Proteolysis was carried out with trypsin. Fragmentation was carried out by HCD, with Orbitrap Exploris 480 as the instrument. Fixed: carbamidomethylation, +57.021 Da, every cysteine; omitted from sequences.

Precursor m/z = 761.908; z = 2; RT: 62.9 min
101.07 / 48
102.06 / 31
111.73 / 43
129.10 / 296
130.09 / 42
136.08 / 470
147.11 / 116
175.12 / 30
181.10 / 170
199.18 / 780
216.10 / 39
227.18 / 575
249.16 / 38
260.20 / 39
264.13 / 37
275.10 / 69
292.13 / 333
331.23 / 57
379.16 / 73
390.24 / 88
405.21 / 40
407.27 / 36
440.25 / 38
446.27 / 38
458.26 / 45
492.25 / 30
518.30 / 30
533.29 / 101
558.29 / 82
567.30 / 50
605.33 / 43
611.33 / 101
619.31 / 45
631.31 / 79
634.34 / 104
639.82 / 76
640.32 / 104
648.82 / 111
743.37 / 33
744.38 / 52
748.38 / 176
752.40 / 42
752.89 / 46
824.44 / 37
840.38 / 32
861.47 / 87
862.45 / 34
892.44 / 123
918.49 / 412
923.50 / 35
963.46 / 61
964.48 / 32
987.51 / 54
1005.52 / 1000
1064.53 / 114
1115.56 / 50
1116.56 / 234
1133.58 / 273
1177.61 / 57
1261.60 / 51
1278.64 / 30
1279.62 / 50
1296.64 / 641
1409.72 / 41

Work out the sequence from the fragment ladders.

In neutral form, the 2+ precursor at m/z 761.908 has a mass of 1521.801 Da.

y ions read from the C-terminal end; the starting point is water plus a proton (19.018):
y1 147.11: +128.09 = K
y2 260.20: +113.09 = L/I
y3 331.23: +71.03 = A
y4 446.27: +115.04 = D
y5 533.29: +87.02 = S
y6 634.34: +101.05 = T
y7 748.38: +114.04 = N
y8 861.47: +113.09 = L/I
y9 918.49: +57.02 = G
y10 1005.52: +87.03 = S
y11 1133.58: +128.06 = Q
y12 1296.64: +163.06 = Y
y13 1409.72: +113.08 = L/I
From the end of the y ladder to the whole peptide (MH+): 113.09 = L/I

b series, read from the N-terminus, starting from a proton (1.007):
b2 227.18: +226.17 = perhaps L/I + L/I
b3 390.24: +163.06 = Y
b4 518.30: +128.06 = Q
b5 605.33: +87.03 = S

The peptide comes out as IIYQSGLNTSDALK, calculated mass 1521.804 Da. The masses do not tell L from I, so that choice is not read from the ladders.

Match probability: 99%
Fragment assignments: 101.07 [imm. Q]; 129.10 [y1-18]; 130.09 [y1-17]; 136.08 [imm. Y]; 147.11 [y1]; 199.18 [a2]; 216.10 [int. QS]; 227.18 [b2]; 260.20 [y2]; 264.13 [int. YQ-28]; 292.13 [int. YQ]; 331.23 [y3]; 379.16 [int. YQS]; 390.24 [b3]; 405.21 [int. IYQ]; 446.27 [y4]; 492.25 [int. IYQS]; 518.30 [b4]; 533.29 [y5]; 558.29 [y11-18^2+]; 567.30 [y11^2+]; 605.33 [b5]; 634.34 [y6]; 639.82 [y12-18^2+]; 640.32 [y12-17^2+]; 648.82 [y12^2+]; 748.38 [y7]; 752.89 [prec-18^2+]; 861.47 [y8]; 918.49 [y9]; 987.51 [y10-18]; 1005.52 [y10]; 1115.56 [y11-18]; 1116.56 [y11-17]; 1133.58 [y11]; 1278.64 [y12-18]; 1279.62 [y12-17]; 1296.64 [y12]; 1409.72 [y13]